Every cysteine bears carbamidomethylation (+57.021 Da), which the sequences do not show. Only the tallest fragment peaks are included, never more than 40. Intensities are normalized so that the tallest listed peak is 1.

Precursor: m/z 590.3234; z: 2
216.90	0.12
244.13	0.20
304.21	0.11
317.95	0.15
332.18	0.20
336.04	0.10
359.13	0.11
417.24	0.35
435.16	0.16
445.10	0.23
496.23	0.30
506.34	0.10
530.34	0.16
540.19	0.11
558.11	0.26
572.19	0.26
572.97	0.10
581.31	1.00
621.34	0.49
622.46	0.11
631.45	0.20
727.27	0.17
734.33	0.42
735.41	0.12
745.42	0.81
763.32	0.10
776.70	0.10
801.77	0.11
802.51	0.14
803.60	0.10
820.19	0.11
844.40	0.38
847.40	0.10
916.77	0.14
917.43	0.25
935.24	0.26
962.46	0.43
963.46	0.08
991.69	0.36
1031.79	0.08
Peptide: STFVNTLIER 99%
Molecular formula: C52H86N14O17; Share of listed intensity explained: 46%; Bond coverage: 7 of 9; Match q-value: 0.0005
Fragment annotation:
216.90	0.12 <?>
244.13	0.20 <?>
304.21	0.11 <y2>
317.95	0.15 <b3-H2O>
332.18	0.20 <?>
336.04	0.10 <b3>
359.13	0.11 <?>
417.24	0.35 <y3>
435.16	0.16 <b4>
445.10	0.23 <?>
496.23	0.30 <y8++>
506.34	0.10 <?>
530.34	0.16 <y4>
540.19	0.11 <?>
558.11	0.26 <?>
572.19	0.26 <?>
572.97	0.10 <?>
581.31	1.00 <precursor-H2O++>
621.34	0.49 <?>
622.46	0.11 <?>
631.45	0.20 <y5>
727.27	0.17 <?>
734.33	0.42 <?>
735.41	0.12 <?>
745.42	0.81 <y6>
763.32	0.10 <b7>
776.70	0.10 <?>
801.77	0.11 <?>
802.51	0.14 <?>
803.60	0.10 <?>
820.19	0.11 <?>
844.40	0.38 <y7>
847.40	0.10 <?>
916.77	0.14 <?>
917.43	0.25 <?>
935.24	0.26 <?>
962.46	0.43 <?>
963.46	0.08 <?>
991.69	0.36 <y8>
1031.79	0.08 <?>

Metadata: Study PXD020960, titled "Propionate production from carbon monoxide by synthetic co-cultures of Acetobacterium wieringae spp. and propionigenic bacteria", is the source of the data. Species in the dataset: Acetobacterium wieringae and Anaerotignum neopropionicum DSM 3847. The digestion used trypsin. Acquired on LTQ Orbitrap with CID. The fragment scans are low resolution (about ±0.5 m/z).